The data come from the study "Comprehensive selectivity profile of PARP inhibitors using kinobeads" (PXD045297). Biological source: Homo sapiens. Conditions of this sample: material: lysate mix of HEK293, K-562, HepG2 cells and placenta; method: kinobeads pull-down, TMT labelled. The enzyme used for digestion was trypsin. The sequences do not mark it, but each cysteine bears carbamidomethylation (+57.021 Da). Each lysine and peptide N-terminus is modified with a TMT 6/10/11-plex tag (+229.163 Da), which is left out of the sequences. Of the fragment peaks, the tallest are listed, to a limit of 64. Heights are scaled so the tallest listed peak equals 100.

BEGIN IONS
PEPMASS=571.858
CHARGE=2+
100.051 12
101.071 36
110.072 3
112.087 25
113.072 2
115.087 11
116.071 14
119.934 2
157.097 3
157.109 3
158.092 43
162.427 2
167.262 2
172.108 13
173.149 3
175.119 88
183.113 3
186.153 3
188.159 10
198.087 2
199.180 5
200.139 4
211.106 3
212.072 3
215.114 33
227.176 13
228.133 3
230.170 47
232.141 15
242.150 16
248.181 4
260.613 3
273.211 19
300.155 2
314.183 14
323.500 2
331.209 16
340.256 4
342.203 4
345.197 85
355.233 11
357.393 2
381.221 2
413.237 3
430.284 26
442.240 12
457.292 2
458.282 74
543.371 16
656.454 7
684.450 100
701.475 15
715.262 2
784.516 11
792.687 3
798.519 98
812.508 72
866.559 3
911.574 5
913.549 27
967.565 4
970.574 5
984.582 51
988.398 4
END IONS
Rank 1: DLLLQVGR
Est. probability: 98%
PTMs: only the fixed ones | Formula: C48[13C]4H92N13[15N]O14 | Theoretical neutral mass: 1141.7022 Da | Backbone bonds with an ion: 6 of 7 | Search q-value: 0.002 | Species: Homo sapiens
Ions assigned:
imm. Q: 101.071
imm. R-NH3: 112.087
internal VG: 157.097
y1-H2O: 157.109
y1-NH3: 158.092
y1: 175.119
internal LL-CO: 199.180
internal QV-CO: 200.139
y2-NH3: 215.114
internal LL: 227.176
internal QV: 228.133
whole tag: 230.170
y2: 232.141
internal LQ: 242.150
y3-NH3: 314.183
y3: 331.209
b1: 345.197
internal LLQ: 355.233
a2: 430.284
y4-NH3: 442.240
b2: 458.282
a3: 543.371
a4: 656.454
b4: 684.450
a5: 784.516
y7: 798.519
b5: 812.508
b6: 911.574